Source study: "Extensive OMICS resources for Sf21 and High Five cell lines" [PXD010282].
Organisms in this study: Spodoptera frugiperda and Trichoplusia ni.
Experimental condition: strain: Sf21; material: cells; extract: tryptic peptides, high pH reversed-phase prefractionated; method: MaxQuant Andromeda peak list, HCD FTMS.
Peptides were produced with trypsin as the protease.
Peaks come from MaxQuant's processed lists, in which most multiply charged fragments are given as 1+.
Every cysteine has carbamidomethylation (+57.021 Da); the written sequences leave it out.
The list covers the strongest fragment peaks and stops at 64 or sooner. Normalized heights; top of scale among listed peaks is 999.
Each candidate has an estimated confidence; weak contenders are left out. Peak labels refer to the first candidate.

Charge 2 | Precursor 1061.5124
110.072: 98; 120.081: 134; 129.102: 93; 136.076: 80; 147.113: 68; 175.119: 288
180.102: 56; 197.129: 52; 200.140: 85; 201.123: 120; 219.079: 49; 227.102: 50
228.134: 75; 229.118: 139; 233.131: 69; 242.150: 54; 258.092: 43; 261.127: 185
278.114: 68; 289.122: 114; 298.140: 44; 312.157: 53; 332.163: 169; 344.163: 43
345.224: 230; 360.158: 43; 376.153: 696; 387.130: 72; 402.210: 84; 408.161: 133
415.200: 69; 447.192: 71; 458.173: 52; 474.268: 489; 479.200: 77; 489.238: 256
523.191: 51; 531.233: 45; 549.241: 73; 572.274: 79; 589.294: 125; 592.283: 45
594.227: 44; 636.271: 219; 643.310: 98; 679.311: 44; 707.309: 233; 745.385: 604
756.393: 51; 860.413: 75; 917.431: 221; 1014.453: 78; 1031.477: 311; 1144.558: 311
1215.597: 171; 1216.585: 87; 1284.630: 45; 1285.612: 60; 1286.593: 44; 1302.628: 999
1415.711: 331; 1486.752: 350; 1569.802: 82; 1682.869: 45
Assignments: 175.119 (y1), 345.224 (y3), 474.268 (y4), 589.294 (y5), 745.385 (y7), 860.413 (y8), 917.431 (y9), 1031.477 (y10), 1144.558 (y11), 1215.597 (y12), 1302.628 (y13), 1415.711 (y14), 1486.752 (y15), 229.118 (b2), 376.153 (b3), 489.238 (b4), 636.271 (b5), 707.309 (b6), 1014.453 (y10-NH3), 1285.612 (y13-NH3), 643.310 (y13-NH3^2), 1569.802 (y16-CH4SO), 1682.869 (y17-CH4SO), 312.157 (b3-CH4SO), 572.274 (b5-CH4SO), 756.393 (b7-CH4SO), 201.123 (a2), 679.311 (a6), 200.140 (int LN-CO), 219.079 (int M[+15.9949]A), 228.134 (int LN), 233.131 (int IM[+15.9949]-CO), 261.127 (int IM[+15.9949]), 332.163 (int LM[+15.9949]A), 408.161 (int M[+15.9949]LM[+15.9949]), 479.200 (int M[+15.9949]LM[+15.9949]A), 1216.585 (y12 iso1)
Assignment: DIM[+15.9949]LM[+15.9949]AISALNGDGVDEGIR, 99%
Modified residues: oxidation on M3 and oxidation on M5
Molecular formula: C87H148N24O33S2
Monoisotopic mass: 2121.0082 Da
Precursor mass error: +1.0 ppm
Share of listed intensity explained: 82%
Bonds covered: 16 of 19
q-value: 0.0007
Neutral mass: 2121.010 Da
Order not fixed by the main ion series: D1-I2, G14-V15, G18-I19